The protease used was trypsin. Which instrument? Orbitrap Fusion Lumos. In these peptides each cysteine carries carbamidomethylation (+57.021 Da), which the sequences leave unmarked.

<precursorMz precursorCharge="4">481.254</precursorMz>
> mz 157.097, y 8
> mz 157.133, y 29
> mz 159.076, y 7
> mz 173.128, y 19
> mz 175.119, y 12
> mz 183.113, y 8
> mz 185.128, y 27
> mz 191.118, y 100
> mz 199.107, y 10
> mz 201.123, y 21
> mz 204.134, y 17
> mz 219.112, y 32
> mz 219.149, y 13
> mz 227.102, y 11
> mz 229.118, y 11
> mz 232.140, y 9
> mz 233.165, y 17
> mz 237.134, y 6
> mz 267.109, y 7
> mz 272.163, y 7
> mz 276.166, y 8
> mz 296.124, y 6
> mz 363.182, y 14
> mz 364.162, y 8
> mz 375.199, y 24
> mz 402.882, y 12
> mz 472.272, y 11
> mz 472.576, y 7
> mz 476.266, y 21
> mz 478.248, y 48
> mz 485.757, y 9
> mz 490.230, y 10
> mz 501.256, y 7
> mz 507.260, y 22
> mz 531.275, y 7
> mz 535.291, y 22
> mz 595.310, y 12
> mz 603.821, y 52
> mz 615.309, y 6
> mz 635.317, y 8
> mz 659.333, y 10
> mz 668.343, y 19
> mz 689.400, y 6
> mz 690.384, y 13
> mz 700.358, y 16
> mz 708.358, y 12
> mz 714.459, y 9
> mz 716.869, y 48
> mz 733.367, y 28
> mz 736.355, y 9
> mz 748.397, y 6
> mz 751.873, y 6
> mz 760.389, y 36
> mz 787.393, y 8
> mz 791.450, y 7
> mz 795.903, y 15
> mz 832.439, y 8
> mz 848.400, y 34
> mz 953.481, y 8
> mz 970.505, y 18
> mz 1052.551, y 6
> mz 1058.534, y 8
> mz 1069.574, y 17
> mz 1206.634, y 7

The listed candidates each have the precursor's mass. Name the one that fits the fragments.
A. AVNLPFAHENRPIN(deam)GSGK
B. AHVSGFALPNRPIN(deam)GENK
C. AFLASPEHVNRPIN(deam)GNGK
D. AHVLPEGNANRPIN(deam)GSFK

The answer is AFLASPEHVNRPIN(deam)GNGK, option C. b and y ions matched to peaks: 1 for A, 0 for B, 18 for C and 1 for D.

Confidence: good
Peak annotations: a2 191.118, y11++ 603.821, y13++ 716.869, y13+++ 478.248, y14++ 760.389, b2 219.112, LA-CO internal 157.133, LA internal 185.128, y4 375.199, y10++ 535.291, y14+++ 507.260, IN(deam)-CO internal 201.123, y12++ 668.343, y9 970.505, y2 204.134, y10 1069.574, y7 700.358, y15++ 795.903, y11+++ 402.882, y13-NH3++ 708.358, y11-NH3++ 595.310, IN(deam) internal 229.118, PE internal 227.102, y12-H2O++ 659.333, y5 490.230, PE-CO internal 199.107, y9++ 485.757, y9-NH3 953.481, PEH internal 364.162, y15-NH3++ 787.393, EH internal 267.109, LAS internal 272.163, y11 1206.634, AS internal 159.076, y10-NH3 1052.551, y14-NH3++ 751.873, HV internal 237.134